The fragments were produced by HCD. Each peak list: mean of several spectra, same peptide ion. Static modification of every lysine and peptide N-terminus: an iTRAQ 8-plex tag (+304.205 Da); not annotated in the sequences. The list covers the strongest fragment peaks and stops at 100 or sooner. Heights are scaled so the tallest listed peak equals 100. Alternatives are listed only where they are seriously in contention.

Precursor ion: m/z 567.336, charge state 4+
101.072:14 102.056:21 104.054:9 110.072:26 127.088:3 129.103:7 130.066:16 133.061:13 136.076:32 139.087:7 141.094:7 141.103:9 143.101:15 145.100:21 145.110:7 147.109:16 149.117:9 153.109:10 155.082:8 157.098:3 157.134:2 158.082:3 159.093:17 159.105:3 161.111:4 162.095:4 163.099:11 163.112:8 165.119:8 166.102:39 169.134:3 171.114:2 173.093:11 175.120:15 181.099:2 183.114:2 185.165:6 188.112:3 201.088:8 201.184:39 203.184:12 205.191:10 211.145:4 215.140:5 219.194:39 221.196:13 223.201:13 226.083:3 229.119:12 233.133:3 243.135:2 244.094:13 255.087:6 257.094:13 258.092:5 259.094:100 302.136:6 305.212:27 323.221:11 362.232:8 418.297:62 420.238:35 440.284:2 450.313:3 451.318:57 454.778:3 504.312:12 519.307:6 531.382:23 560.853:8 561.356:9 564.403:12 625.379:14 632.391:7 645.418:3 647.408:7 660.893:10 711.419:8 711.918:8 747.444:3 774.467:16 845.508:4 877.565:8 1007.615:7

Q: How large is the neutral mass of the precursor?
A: Multiplying (m/z − 1.00728) by 4 gives a neutral mass of 2265.315 Da.

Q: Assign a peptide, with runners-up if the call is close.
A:
1. LIDQATAEIVETAKR (near certain, 99%)

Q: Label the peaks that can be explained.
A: 418.297 is b1; 305.212 is tag ion; 531.382 is b2; 102.056 is immonium E; 774.467 is b4; 175.120 is y1; 101.072 is immonium Q; 625.379 is y8²⁺; 504.312 is y6²⁺; 660.893 is y9²⁺; 561.356 is y7²⁺+i; 711.918 is y10²⁺+i; 560.853 is y7²⁺; 711.419 is y10²⁺; 1007.615 is y6; 845.508 is b5; 454.778 is y5²⁺

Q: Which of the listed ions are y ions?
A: y1, y5, y6, y7, y8, y9 and y10.